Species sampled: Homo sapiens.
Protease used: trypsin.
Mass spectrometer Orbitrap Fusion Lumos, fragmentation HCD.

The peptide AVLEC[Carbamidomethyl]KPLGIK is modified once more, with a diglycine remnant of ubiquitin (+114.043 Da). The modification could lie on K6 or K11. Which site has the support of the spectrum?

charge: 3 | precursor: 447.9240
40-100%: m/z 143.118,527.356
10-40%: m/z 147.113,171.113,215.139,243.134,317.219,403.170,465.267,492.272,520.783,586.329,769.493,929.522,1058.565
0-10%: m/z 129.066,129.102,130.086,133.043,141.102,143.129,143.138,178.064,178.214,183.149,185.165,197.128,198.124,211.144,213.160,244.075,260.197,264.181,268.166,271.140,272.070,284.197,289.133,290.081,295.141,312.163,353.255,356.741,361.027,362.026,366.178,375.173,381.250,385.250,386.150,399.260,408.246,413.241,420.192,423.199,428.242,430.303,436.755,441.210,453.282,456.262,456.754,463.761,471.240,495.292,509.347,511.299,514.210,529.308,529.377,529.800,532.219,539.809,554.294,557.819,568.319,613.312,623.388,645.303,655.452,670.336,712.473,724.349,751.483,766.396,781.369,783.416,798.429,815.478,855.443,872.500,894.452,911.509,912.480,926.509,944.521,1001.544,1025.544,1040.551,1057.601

y1 at 147.113, y3 at 317.219 and y5 at 527.356 will fit K6 but will not fit K11. AVLEC[Carbamidomethyl]K[GG]PLGIK, modified at K6.

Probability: 99%
Ions assigned:
y1 147.113
y2 260.197
y3 317.219
y4 430.303
y5 527.356
y5(2+) 264.181
y6 769.493
y6(2+) 385.250
y7 929.522
y7(2+) 465.267
y8 1058.565
y9(2+) 586.329
b2 171.113
b3 284.197
b4 413.241
b8 1025.544
y1-H2O 129.102
y1-NH3 130.086
y7-NH3(2+) 456.754
y8-H2O 1040.551
y8-H2O(2+) 520.783
b7-H2O 894.452
a2 143.118
internal PL-CO 183.149
internal VL-CO 185.165
internal PL 211.144
internal VL 213.160
internal LE-CO 215.139
internal LE 243.134
internal PLG 268.166
internal EC[Carbamidomethyl]-H2O 272.070
internal EC[Carbamidomethyl] 290.081
internal PLGI 381.250
internal K[GG]PL 453.282
internal EC[Carbamidomethyl]K[GG]-H2O 514.210
internal EC[Carbamidomethyl]K[GG] 532.219
internal C[Carbamidomethyl]K[GG]PL 613.312
internal LEC[Carbamidomethyl]K[GG] 645.303
C(cam) immonium 133.043